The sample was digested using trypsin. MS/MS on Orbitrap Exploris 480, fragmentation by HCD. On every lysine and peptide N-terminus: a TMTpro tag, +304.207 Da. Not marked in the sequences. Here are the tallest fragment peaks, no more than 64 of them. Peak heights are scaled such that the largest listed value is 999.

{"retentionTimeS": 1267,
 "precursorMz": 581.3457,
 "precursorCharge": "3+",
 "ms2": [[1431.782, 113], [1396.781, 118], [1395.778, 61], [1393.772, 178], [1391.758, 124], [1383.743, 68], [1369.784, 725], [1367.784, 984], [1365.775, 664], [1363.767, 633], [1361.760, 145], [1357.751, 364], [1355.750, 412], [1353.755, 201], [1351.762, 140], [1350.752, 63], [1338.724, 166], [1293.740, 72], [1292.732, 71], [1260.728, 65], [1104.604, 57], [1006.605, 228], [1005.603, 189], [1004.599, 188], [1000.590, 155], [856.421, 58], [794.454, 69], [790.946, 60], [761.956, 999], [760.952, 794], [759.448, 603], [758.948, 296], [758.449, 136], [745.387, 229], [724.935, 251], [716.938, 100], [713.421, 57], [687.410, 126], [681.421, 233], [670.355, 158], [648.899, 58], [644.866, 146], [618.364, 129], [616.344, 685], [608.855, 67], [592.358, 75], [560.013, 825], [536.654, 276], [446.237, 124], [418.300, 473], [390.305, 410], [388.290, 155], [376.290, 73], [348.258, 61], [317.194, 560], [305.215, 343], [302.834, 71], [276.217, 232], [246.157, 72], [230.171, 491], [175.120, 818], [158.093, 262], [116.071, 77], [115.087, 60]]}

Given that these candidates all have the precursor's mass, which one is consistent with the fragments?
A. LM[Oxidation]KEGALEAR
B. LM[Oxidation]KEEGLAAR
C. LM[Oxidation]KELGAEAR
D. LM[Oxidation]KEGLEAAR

LM[Oxidation]KEGLEAAR, choice D. Tally of matched b and y ions: 6 for A, 7 for B, 7 for C and 10 for D.

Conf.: 0.99
Assignments: y1 (175.12), y2 (246.16), y3 (317.19), y4 (446.24), y6 (616.34), y7 (745.39), b1 (418.30), b5^2 (592.36), b6^2 (648.90), b7^2 (713.42), y1-NH3 (158.09), y9-CH4SO (1260.73), a1 (390.31), p-CH4SO^3 (560.01), whole tag (305.22)